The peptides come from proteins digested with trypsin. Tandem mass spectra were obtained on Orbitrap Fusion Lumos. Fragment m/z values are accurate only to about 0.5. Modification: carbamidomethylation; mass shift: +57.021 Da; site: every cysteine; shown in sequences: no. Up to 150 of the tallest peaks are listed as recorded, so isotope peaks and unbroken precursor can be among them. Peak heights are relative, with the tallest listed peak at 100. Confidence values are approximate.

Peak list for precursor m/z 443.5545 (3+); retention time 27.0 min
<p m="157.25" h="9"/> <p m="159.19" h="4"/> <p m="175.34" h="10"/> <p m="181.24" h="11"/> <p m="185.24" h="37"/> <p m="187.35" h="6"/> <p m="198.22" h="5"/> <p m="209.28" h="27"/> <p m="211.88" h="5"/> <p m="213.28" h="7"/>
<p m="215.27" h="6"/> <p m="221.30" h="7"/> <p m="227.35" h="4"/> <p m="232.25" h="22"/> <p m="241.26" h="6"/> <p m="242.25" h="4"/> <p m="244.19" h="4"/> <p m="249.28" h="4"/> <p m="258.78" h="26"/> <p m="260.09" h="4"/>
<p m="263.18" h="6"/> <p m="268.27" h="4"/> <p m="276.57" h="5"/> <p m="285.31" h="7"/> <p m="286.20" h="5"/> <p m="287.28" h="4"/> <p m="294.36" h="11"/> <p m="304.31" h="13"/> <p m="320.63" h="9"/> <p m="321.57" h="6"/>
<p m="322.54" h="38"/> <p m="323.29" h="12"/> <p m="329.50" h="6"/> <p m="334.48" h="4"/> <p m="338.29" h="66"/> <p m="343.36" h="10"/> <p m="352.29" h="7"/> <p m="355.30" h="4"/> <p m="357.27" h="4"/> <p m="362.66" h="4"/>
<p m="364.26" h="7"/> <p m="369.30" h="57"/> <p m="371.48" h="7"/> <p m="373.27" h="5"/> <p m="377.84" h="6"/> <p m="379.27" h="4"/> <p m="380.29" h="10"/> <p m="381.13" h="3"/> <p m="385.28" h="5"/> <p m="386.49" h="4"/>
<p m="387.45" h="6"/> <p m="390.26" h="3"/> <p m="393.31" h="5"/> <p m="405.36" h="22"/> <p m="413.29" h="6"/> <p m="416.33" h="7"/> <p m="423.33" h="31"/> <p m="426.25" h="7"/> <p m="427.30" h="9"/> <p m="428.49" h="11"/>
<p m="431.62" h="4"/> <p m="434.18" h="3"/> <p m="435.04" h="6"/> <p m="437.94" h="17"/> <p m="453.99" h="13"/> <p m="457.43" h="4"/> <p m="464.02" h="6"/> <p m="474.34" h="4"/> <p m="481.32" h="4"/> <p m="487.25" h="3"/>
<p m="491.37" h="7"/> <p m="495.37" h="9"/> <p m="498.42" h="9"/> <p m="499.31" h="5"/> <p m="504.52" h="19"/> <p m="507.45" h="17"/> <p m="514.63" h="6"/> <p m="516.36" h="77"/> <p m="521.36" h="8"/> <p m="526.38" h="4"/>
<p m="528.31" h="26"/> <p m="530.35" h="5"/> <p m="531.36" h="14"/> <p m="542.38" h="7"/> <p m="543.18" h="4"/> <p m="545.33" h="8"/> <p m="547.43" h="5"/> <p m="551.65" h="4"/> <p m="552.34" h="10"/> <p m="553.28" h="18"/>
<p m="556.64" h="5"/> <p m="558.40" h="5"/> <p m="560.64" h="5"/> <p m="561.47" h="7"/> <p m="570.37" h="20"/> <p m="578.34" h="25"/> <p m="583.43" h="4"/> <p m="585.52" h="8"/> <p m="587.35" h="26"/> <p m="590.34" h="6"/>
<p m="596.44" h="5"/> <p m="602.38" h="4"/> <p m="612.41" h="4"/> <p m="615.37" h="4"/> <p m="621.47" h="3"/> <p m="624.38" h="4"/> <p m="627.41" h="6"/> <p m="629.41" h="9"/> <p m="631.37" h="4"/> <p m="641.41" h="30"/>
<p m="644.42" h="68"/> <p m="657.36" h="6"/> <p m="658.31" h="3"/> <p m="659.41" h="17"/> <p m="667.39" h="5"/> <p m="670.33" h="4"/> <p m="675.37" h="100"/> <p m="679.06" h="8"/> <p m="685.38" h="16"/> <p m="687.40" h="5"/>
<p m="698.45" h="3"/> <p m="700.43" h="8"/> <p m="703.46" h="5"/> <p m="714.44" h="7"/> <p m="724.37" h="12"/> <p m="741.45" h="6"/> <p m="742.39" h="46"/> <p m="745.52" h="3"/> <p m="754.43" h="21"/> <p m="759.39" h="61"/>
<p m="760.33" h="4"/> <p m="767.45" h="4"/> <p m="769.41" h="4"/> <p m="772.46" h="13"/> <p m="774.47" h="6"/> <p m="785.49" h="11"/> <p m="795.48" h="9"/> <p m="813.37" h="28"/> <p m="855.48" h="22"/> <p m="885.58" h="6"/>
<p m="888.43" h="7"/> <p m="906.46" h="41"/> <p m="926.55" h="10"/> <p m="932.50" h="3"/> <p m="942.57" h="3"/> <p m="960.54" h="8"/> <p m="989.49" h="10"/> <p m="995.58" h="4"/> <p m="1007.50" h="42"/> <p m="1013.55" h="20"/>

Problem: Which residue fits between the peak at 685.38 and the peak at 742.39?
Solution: The gap is 57.01, which matches glycine (G), residue mass 57.02.

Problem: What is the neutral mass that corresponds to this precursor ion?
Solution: Take the m/z, subtract 1.00728, multiply what remains by 3, and you get 1327.642 Da.

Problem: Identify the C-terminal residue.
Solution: Arginine (R)

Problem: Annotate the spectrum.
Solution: 232.25: y(2)+, 369.30: y(3)+, 185.24: y(3)++, 516.36: y(4)+, 258.78: y(4)++, 587.35: y(5)+, 644.42: y(6)+, 322.54: y(6)++, 759.39: y(7)+, 380.29: y(7)++, 906.46: y(8)+, 453.99: y(8)++, 1007.50: y(9)+, 504.52: y(9)++, 209.28: b(2)+, 423.33: b(4)+, 570.37: b(5)+, 685.38: b(6)+, 343.36: b(6)++, 742.39: b(7)+, 813.37: b(8)+, 960.54: b(9)+, 989.49: y(9)-H2O+, 304.31: b(3)-H2O+, 405.36: b(4)-H2O+, 724.37: b(7)-H2O+, 795.48: b(8)-H2O+, 181.24: a(2)+, 294.36: y(5)++ or a(3)+, 437.94: precursor-H2O+++, 760.33: y(7)+ M+1

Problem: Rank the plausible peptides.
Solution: HAITFDGAFHGR
Chance of being right: 0.99

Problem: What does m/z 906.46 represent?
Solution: The signal at m/z 906.46 is annotated y(8)+: the last 8 residues (FDGAFHGR), charge 1+.

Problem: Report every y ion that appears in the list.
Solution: y2, y3, y4, y5, y6, y7, y8 and y9.

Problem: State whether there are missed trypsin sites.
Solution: Missed sites: 0.